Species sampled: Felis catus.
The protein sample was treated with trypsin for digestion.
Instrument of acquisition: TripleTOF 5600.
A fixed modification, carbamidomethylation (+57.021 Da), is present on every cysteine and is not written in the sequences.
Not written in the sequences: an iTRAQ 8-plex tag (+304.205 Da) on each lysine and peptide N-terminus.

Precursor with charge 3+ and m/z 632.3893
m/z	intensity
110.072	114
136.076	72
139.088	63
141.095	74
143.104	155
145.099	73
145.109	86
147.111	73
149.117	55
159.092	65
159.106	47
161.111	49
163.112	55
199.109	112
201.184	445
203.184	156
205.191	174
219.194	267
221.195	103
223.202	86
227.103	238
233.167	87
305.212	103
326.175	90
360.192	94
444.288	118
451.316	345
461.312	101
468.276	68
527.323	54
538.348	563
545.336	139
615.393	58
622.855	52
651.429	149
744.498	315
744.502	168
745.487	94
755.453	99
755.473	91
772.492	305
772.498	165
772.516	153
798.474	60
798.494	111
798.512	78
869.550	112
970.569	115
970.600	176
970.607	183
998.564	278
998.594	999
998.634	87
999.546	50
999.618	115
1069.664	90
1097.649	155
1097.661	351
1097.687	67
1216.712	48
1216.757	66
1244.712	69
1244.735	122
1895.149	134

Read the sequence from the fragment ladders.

The 3+ precursor ion, m/z 632.3893, has neutral mass 1894.146 Da.

Stepping through the y ions from the C-terminus, beginning from water plus a proton (19.018):
y1 451.316: +432.298 = K(+304.21)
y2 538.348: +87.032 = S
y3 651.429: +113.081 = L/I
y4 798.494: +147.065 = F
From the end of the y ladder to the whole peptide (MH+): 1096.66 = a stretch of undetermined residues

Reading the b ions from the N-terminus, with a proton (1.007) as the start:
b1 461.312: +460.305 = R with the terminal +304.21
b ion 772.498: +311.186 = a stretch of undetermined residues
b ion 869.550: +97.052 = P
b ion 998.594: +129.044 = E
b ion 1097.661: +99.067 = V
b ion 1244.735: +147.074 = F
What is left from the last b ion to MH+ less water: 632.41 = a stretch of undetermined residues

That gives R<311.186>PEVFLSK; these steps do not settle the rest. Mass does not tell L from I, so L stands for either.

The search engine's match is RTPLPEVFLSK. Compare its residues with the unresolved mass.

TPL weighs 311.185, for the gap of 311.186.
Calculated mass 1894.150 Da; observed 1894.146 Da.

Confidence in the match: 99%
Peak annotations: 305.21 (intact tag) | 451.32 (y1) | 461.31 (b1) | 538.35 (y2) | 545.34 (b2-NH3) | 651.43 (y3) | 744.50 (a4) | 755.47 (b4-NH3) | 772.50 (b4) | 798.49 (y4) | 869.55 (b5) | 970.60 (a6) | 998.59 (b6) | 1069.66 (a7) | 1097.66 (b7) | 1244.74 (b8) | 1895.15 (precursor)